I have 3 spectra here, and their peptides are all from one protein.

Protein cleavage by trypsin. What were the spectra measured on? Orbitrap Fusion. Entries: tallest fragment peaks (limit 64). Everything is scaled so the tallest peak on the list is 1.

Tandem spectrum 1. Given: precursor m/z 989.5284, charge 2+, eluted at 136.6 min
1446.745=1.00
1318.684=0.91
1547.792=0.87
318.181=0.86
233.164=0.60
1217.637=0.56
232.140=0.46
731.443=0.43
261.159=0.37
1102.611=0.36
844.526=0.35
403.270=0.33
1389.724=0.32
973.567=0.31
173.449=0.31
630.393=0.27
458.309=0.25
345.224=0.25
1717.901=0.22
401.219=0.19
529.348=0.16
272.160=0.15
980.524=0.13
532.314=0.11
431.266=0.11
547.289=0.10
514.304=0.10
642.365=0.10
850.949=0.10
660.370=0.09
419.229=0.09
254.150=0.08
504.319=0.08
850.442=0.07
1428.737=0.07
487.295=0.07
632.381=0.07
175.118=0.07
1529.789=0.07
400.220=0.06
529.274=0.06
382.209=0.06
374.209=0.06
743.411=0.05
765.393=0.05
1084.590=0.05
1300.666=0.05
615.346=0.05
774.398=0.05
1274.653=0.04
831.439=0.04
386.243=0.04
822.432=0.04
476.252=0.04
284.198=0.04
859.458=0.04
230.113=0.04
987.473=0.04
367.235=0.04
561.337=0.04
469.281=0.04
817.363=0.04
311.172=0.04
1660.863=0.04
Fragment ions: 1446.745: y14 | 1318.684: y12 | 1547.792: y15 | 318.181: b3 | 233.164: a2 | 1217.637: y11 | 232.140: y2 | 731.443: y7 | 261.159: b2 | 1102.611: y10 | 844.526: y8 | 403.270: a4 | 1389.724: y13 | 973.567: y9 | 630.393: y6 | 458.309: y4 | 345.224: y3 | 1717.901: y17 | 529.348: y5 | 272.160: int. GLT | 980.524: p-H2O 2+ | 532.314: b5 | 431.266: b4 | 514.304: b5-H2O | 642.365: b7-H2O | 850.949: y17-H2O 2+ M+1 | 660.370: b7 | 254.150: int. GLT-H2O | 504.319: a5 | 850.442: y17-H2O 2+ | 1428.737: y14-H2O | 632.381: a7 | 175.118: y1 | 1529.789: y15-H2O | 743.411: b8-H2O | 765.393: y15-H2O 2+ | 1300.666: y12-H2O | 774.398: y15 2+ | 822.432: y16-NH3 2+ | 284.198: int. IGL | 859.458: y17 2+ | 230.113: int. TGA | 987.473: b10-H2O | 1660.863: y16
Possible identities: {"FIGLTGATDEELTTALIGR": "99%"}

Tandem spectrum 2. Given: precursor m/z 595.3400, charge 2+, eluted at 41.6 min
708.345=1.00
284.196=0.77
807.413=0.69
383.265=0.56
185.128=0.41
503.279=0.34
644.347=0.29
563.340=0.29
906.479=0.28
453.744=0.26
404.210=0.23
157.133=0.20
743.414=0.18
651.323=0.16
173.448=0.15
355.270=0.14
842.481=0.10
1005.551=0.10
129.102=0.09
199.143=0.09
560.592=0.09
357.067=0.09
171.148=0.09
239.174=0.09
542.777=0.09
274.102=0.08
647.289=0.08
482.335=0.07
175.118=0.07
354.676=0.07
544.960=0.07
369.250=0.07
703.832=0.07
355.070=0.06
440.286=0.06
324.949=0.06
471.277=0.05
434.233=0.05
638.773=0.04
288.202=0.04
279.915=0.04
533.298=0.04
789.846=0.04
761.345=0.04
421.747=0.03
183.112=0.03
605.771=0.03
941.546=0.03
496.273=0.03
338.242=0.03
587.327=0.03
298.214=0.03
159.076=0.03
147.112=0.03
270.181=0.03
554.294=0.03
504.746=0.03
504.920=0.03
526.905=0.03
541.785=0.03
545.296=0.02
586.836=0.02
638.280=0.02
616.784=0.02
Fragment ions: 708.345: y7 | 284.196: b3 | 807.413: y8 | 383.265: b4 | 185.128: b2 | 503.279: y10 2+ | 644.347: y7-CH4SO | 563.340: p-CH4SO 2+ | 906.479: y9 | 453.744: y9 2+ | 404.210: y8 2+ | 157.133: a2 | 743.414: y8-CH4SO | 651.323: y6 | 355.270: a4 | 842.481: y9-CH4SO | 1005.551: y10 | 199.143: int. VV | 171.148: int. VV-CO | 482.335: b5 | 175.118: y1 | 354.676: y7 2+ | 471.277: y10-CH4SO 2+ | 421.747: y9-CH4SO 2+ | 941.546: y10-CH4SO | 587.327: y6-CH4SO | 298.214: int. VVV
Possible identities: {"AIVVVGGGSM(+15.99)KR": "99%"}

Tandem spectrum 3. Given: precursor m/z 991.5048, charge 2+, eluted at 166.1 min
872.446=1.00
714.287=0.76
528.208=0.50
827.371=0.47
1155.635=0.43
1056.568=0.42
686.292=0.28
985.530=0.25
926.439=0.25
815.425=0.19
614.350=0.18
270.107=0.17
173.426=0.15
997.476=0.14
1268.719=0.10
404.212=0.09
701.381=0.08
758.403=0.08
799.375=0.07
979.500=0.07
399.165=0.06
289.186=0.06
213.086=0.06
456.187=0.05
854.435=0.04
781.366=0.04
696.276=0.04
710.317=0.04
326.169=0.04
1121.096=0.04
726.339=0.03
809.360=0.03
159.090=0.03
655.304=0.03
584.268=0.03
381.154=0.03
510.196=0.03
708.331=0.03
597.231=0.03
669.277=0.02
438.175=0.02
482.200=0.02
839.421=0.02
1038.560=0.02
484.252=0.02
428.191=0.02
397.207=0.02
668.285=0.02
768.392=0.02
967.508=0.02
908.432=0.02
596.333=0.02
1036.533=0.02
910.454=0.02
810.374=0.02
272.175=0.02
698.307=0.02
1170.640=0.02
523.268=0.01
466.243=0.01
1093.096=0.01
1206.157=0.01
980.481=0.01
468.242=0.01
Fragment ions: 872.446: y10 | 714.287: b6 | 528.208: b5 | 827.371: b7 | 1155.635: y13 | 1056.568: y12 | 686.292: a6 | 985.530: y11 | 926.439: b8 | 815.425: y9 | 614.350: y6 | 270.107: int. GPD | 997.476: b9 | 1268.719: y14 | 404.212: y4 | 701.381: y7 | 758.403: y8 | 799.375: a7 | 399.165: int. PDW | 289.186: y3 | 213.086: int. PD | 456.187: int. GPDW | 854.435: y10-H2O | 696.276: b6-H2O | 326.169: int. PID | 809.360: b7-H2O | 159.090: imm. W | 510.196: b5-H2O | 1038.560: y12-H2O | 397.207: int. PIDA | 908.432: b8-H2O | 596.333: y6-H2O | 468.242: int. PIDAA
Possible identities: {"(-17.03)-QFGPDWIVAIGGGSPIDAAK": "99%"}

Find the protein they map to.
NADPH-dependent butanol dehydrogenase (adh, C0D5Y6, [Clostridium] asparagiforme).

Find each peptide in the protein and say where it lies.
AIVVVGGGSMKR (70-81), QFGPDWIVAIGGGSPIDAAK (123-142), FIGLTGATDEELTTALIGR (349-367).

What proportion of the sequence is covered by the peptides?
51 out of 438 residues (12%).